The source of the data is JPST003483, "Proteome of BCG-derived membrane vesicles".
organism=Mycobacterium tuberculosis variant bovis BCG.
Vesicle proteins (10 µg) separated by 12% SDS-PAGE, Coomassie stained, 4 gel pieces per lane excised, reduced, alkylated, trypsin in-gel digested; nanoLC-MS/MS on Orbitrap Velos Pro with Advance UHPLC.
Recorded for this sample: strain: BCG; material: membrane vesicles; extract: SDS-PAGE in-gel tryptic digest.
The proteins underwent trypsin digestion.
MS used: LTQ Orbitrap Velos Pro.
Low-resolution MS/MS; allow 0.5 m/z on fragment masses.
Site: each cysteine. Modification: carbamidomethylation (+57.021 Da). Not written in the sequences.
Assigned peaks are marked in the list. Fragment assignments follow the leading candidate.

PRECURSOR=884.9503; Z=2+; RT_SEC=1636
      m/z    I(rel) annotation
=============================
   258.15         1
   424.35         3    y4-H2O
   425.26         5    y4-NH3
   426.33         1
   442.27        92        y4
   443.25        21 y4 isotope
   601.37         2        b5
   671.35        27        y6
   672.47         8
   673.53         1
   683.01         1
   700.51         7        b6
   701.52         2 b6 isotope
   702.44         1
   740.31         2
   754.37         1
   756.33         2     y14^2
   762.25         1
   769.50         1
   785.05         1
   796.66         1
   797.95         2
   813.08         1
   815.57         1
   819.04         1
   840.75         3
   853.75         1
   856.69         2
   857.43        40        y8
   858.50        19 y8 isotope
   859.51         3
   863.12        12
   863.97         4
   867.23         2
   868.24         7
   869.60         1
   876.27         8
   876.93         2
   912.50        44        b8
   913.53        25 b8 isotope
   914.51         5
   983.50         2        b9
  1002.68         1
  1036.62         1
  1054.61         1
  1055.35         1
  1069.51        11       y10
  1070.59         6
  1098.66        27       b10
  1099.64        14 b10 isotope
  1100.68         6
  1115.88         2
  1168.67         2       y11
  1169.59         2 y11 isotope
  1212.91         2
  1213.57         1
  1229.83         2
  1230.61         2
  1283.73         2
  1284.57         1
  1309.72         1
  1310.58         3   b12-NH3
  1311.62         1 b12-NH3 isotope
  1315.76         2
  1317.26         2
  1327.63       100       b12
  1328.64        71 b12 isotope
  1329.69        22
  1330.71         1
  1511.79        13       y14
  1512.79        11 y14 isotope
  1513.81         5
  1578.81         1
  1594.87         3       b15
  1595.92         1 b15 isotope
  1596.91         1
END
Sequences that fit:
#1 TRPVFVPDADNDPVAR, high, 99%
PTMs: none | Chemical formula: C77H121N23O25 | Monoisotopic mass: 1767.8904 Da | Precursor mass error: -2.5 ppm | Share of listed intensity explained: 80% | Bonds covered: 8 of 15 | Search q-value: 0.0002 | From protein: UPF0182 protein Rv3193c (Rv3193c, P9WFL3) | Location: 87-102 | Species: Mycobacterium tuberculosis | Residues whose order the peaks leave open: T1-R2, P3-F5, P7-D8, N11-D12, P13-A15